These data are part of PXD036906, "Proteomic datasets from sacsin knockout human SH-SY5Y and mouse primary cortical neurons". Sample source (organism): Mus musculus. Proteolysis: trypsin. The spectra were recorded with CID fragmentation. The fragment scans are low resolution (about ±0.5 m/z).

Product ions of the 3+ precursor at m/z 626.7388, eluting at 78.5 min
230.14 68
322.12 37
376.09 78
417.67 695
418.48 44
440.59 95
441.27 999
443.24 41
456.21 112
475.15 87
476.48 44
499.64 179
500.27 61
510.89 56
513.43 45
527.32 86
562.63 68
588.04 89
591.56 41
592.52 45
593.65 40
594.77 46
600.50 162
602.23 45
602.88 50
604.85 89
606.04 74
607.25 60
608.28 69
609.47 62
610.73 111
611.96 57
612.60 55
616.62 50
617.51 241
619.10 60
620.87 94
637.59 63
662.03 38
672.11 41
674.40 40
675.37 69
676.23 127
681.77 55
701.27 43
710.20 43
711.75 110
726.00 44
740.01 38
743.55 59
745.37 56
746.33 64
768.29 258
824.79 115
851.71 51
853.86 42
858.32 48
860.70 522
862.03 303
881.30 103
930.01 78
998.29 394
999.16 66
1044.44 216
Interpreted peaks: 376.09 y(1) +K(+229.16) | 417.67 y(3)++ +TK(+229.16) | 510.89 y(5)++ +AD | 602.88 y(7)++ +AL | 676.23 y(8)++ +F | 711.75 y(9)++ +A | 768.29 y(10)++ +L | 456.21 b(2) +(+229.16)-LL | 527.32 b(3) +A | 674.40 b(4) +F | 745.37 b(5) +A | 858.32 b(6) +L | 1044.44 b(8) +AD | 475.15 y(9)+++ or y(4)++ | 620.87 precursor-H2O+++
Sequences that fit:
  (+229.16)-LLAFALADTK(+229.16)K(+229.16) (confident)
Molecular formula: C80[13C]12H155N16[15N]3O21
Monoisotopic mass: 1877.1959 Da
Cleavages seen: 8 of 10
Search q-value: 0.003
Species: Mus musculus
Precursor neutral mass: 1877.195 Da
Order taken from the database: A7-D8, T9-K10